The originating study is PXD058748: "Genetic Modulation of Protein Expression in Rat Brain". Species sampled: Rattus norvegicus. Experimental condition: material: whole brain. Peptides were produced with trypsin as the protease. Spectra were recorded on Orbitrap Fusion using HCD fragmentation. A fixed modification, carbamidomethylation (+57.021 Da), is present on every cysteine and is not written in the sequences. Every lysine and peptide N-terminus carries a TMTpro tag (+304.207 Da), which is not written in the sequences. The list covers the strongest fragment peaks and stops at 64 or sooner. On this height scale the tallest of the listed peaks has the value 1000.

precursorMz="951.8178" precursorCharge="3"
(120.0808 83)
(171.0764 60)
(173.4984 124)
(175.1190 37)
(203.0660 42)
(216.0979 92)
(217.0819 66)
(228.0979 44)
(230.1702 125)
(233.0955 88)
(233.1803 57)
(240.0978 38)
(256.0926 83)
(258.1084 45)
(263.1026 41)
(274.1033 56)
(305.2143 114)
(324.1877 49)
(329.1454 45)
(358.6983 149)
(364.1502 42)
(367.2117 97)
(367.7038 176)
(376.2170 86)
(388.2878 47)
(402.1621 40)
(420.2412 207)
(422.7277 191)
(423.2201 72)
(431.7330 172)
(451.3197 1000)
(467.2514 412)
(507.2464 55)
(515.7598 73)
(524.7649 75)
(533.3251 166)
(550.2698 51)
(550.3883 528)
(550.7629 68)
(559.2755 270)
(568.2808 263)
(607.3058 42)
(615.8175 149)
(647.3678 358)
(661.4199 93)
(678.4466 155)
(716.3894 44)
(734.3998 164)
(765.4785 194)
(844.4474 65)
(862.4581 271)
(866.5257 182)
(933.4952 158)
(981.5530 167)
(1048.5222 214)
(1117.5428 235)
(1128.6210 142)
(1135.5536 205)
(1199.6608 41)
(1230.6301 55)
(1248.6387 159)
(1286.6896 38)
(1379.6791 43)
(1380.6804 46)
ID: DLNSQADSLMTSSAFDTSQVK
Conf.: very strong
Modified residues: only the fixed ones
Theoretical neutral mass: 2852.4359 Da
Precursor error: -1.5 ppm
Explained intensity: 65%
Measured neutral mass: 2852.432 Da
Stretches of unproven order: T11-S12
Fragment ions: {"immonium F": 120.0808, "int DS": 203.0660, "int SQ": 216.0979, "int DT": 217.0819, "int MT": 233.0955, "int ADS-H2O": 256.0926, "int FD": 263.1026, "int ADS": 274.1033, "cleaved tag": 305.2143, "int FDT": 364.1502, "int SQAD": 402.1621, "b1": 420.2412, "y1": 451.3197, "b2": 533.3251, "y2": 550.3883, "b3": 647.3678, "y3-NH3": 661.4199, "y3": 678.4466, "b4-H2O": 716.3894, "b4": 734.3998, "y4": 765.4785, "b5-H2O": 844.4474, "b5": 862.4581, "y5": 866.5257, "b6": 933.4952, "y6": 981.5530, "b7": 1048.5222, "b8-H2O": 1117.5428, "y7": 1128.6210, "b8": 1135.5536, "y8": 1199.6608, "b9-H2O": 1230.6301, "b9": 1248.6387, "y9": 1286.6896, "b10": 1379.6791, "b10 iso1": 1380.6804}